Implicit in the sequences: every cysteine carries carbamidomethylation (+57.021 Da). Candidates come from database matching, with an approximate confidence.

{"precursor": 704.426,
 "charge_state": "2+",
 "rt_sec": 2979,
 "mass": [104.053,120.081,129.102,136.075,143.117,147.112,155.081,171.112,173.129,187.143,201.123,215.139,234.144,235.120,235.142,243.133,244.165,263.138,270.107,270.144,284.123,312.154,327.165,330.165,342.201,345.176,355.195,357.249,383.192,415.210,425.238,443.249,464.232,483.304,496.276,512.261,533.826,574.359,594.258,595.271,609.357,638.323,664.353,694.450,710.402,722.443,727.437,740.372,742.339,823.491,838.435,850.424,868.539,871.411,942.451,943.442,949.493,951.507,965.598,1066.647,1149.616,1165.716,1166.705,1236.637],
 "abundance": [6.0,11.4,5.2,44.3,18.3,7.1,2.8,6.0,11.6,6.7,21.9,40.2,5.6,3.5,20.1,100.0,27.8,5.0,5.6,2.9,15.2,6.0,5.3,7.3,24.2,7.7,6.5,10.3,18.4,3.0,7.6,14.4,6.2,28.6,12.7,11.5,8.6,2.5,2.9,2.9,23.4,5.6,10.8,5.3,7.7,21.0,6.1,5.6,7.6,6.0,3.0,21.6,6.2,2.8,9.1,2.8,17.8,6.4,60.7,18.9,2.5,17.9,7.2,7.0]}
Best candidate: IEVTPGDLLIIPK
Confidence in the match: secure
Other possibilities: nothing close
Chemical formula: C66H114N14O19
Monoisotopic mass: 1406.8385 Da
Explained intensity: 59%
Bonds covered: 7 of 12
Protein match: Acireductone dioxygenase (NEZAVI_LOCUS9481, A0A9P0HDV1)
Species: Nezara viridula
Measured neutral mass: 1406.837 Da
Stretches of unproven order: I1-E2, G6-I10
Explained peaks:
ion	m/z
y1-18	129.102
y1	147.112
int PG	155.081
int VT-28	173.129
int VT	201.123
a2	215.139
b2	243.133
y2	244.165
int PGD	270.107
int EVT-18	312.154
int EVT	330.165
b3	342.201
int VTPG	355.195
y3	357.249
int PGDL	383.192
b4-18	425.238
b4	443.249
y9(2+)	483.304
int PGDLL	496.276
y10(2+)	533.826
y11-18(2+)	574.359
int PGDLLI	609.357
y8	868.539
y9	965.598
y10	1066.647
y11	1165.716
Probable co-eluting peptide: YVPGEVPDFYAMVEPHMK (3+, m/z 703.67): b2 263.138, y3 415.210, y4 512.261, y6 740.372, y7 871.411, y8 942.451

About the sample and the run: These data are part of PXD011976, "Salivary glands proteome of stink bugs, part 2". The sample comes from Nezara viridula. Sample details: material: salivary glands; sex and stage: mature female; extract: soluble protein extract, trypsin digest. Digestion: trypsin. Instrument: Q Exactive Plus.